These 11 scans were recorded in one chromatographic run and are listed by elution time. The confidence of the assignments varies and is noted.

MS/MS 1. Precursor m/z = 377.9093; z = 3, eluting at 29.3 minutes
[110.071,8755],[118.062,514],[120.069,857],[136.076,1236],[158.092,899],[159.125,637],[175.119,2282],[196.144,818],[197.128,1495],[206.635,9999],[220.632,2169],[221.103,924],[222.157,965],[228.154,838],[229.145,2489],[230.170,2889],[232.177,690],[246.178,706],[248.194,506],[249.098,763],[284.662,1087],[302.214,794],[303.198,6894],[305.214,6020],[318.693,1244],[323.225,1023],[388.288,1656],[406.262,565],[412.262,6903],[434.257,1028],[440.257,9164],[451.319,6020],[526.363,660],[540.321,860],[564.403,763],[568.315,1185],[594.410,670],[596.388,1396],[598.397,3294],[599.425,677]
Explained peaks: none
Proposed sequence: no reliable match

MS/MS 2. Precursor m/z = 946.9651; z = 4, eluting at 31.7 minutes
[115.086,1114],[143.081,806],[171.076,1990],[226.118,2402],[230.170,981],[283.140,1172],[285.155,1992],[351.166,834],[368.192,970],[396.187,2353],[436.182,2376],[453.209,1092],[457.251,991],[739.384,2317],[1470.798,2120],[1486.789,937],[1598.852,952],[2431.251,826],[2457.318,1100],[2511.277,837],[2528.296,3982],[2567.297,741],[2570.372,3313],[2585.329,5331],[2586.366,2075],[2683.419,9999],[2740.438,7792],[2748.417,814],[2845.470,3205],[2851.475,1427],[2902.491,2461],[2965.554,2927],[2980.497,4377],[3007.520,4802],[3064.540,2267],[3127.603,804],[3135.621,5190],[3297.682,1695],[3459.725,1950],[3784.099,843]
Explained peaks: none
Proposed sequence: no peptide assigned

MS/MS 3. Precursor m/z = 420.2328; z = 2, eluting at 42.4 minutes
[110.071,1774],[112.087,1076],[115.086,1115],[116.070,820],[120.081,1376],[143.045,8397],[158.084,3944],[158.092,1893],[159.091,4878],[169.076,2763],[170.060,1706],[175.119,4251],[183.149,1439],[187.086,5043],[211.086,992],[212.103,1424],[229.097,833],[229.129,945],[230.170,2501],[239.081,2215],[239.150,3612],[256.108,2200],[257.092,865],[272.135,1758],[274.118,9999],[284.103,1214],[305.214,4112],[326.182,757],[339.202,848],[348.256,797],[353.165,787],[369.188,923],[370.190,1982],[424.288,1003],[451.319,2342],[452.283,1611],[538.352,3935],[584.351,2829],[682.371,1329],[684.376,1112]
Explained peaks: none
Proposed sequence: unknown

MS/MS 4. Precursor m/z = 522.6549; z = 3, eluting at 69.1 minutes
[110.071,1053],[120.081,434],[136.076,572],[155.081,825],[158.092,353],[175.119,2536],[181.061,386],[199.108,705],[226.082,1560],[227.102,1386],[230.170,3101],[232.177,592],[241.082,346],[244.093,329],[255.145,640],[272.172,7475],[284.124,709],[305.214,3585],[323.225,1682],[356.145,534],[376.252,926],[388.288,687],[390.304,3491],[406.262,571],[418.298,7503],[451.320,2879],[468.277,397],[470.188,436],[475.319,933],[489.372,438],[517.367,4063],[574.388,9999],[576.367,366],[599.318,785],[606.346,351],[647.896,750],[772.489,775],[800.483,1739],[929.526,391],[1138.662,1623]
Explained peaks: none
Proposed sequence: unassigned

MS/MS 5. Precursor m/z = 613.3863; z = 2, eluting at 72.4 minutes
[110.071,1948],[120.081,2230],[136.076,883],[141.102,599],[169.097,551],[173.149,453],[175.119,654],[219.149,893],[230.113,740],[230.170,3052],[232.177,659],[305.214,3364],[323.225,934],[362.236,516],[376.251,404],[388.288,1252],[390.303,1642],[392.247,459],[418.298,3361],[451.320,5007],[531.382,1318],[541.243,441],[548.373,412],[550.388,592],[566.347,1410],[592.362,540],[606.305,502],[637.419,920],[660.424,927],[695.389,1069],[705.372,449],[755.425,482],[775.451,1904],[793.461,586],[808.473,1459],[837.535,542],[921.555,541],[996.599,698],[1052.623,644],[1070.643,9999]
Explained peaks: none
Proposed sequence: no reliable match

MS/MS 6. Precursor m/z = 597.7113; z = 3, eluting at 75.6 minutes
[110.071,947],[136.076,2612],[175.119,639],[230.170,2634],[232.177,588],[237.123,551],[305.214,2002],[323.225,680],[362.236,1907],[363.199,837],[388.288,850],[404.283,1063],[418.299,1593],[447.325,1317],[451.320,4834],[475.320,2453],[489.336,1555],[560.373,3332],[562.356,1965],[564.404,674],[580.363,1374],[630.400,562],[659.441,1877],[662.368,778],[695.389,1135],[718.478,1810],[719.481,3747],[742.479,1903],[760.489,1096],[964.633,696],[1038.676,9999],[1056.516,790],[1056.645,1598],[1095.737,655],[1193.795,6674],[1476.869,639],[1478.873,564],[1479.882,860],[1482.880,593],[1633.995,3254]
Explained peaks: 451.320 = y1+ +K[+304.2071], 580.363 = y2+ +E, 404.283 = b1+ +[+304.2071]-V, 562.356 = y2-H2O+, 305.214 = intact tag
Proposed sequence: [+304.2071]-VLFDK[+304.2071]EK[+304.2071] (40%)

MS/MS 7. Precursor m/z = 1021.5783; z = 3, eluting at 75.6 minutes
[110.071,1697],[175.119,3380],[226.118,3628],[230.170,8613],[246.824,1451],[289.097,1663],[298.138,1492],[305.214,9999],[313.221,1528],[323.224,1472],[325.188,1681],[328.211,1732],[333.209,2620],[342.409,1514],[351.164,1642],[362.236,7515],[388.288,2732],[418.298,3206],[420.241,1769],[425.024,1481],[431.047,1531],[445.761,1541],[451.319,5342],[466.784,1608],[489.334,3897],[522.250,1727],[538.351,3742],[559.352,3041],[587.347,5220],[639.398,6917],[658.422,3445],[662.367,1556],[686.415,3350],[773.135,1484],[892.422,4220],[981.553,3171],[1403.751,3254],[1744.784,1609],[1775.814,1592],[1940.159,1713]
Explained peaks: none
Proposed sequence: no peptide assigned

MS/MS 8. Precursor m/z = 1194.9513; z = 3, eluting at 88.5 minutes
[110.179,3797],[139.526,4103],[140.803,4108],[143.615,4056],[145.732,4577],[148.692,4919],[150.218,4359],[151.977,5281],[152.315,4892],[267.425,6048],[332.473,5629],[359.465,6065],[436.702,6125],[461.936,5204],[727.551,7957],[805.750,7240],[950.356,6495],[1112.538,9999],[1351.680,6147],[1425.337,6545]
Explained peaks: none
Proposed sequence: no peptide assigned

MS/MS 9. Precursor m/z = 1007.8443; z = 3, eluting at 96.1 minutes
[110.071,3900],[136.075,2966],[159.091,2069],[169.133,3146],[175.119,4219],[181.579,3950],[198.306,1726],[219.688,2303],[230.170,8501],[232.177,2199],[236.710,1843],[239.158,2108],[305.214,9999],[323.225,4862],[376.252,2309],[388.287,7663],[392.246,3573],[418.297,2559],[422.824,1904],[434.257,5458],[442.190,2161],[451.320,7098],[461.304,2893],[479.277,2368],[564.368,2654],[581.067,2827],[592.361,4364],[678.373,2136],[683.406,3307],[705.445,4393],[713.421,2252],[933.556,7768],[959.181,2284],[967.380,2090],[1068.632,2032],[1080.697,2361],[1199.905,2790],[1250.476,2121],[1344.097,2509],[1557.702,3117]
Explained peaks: none
Proposed sequence: unassigned

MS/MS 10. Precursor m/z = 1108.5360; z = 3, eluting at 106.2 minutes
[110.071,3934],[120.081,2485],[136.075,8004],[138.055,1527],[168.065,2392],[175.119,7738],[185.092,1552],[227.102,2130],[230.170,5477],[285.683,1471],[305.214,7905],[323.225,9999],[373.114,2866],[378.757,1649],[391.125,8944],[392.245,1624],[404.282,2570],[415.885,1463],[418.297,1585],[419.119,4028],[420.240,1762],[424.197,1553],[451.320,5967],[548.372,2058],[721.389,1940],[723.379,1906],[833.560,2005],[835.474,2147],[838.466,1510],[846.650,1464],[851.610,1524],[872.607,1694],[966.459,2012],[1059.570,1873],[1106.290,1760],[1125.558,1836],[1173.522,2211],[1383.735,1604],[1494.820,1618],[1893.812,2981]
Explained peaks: none
Proposed sequence: unknown

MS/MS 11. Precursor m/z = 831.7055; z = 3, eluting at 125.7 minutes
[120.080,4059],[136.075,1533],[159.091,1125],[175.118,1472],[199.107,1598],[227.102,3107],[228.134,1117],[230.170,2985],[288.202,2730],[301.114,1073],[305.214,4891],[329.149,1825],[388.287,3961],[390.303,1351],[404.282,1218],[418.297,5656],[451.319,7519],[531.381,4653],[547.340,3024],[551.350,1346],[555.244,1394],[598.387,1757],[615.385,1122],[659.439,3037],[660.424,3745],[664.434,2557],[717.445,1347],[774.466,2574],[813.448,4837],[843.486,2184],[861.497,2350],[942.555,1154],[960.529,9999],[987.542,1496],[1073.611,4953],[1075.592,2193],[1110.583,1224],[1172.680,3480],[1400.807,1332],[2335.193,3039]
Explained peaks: none
Proposed sequence: unknown

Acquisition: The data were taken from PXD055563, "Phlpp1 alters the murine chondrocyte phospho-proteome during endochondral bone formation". Organism of origin: Mus musculus. Sample details: material: chondrocytes; extract: total protein (unenriched); fraction: 06. Peptides were generated by digestion with trypsin. MS instrument: Orbitrap Fusion Lumos.